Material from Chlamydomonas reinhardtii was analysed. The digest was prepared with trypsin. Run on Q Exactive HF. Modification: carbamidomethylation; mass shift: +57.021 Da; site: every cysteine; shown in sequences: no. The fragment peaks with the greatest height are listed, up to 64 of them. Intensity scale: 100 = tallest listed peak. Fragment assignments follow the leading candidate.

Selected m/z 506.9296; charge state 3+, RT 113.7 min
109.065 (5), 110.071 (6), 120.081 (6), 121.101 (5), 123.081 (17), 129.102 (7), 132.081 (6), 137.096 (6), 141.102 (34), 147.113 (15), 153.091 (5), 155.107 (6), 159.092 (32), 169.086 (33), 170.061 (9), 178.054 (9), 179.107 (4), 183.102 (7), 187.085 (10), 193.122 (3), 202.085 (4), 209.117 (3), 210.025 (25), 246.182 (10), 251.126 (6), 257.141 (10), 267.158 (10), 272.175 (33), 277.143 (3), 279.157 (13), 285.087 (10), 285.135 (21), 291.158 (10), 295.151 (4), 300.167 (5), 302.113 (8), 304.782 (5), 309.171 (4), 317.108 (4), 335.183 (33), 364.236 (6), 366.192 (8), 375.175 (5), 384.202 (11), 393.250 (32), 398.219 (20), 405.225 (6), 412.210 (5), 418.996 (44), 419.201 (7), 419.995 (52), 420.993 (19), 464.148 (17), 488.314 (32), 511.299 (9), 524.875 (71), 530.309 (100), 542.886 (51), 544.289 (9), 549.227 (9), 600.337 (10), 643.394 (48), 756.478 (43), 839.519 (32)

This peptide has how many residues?
12 residues in total.

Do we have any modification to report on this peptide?
Yes. Modification(s): oxidation on M6.

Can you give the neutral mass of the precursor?
By the relation M = (m/z − 1.00728) × 3, M is 1517.767 Da.

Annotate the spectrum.
y1: 147.11
y2: 246.18
y3: 393.25
y4: 530.31
y5: 643.39
y6: 756.48
y1-H2O: 129.10
y7-CH4SO: 839.52
y9-NH3^2+: 544.29
a2: 272.18
internal DSN: 317.11
internal LIH: 364.24
internal HFV: 384.20
internal IHF: 398.22
internal DSNM[Oxidation]: 464.15
internal LIHF: 511.30
imm(H): 110.07
imm(F): 120.08
imm(W): 159.09

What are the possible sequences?
LWDSNM[Oxidation]LIHFVK (confidence 0.99)

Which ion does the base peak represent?
m/z 530.309: y4, the last 4 residues (HFVK), charge 1+.

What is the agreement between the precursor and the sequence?
The calculated value is m/z 506.9306, and the resulting error is -2.0 ppm.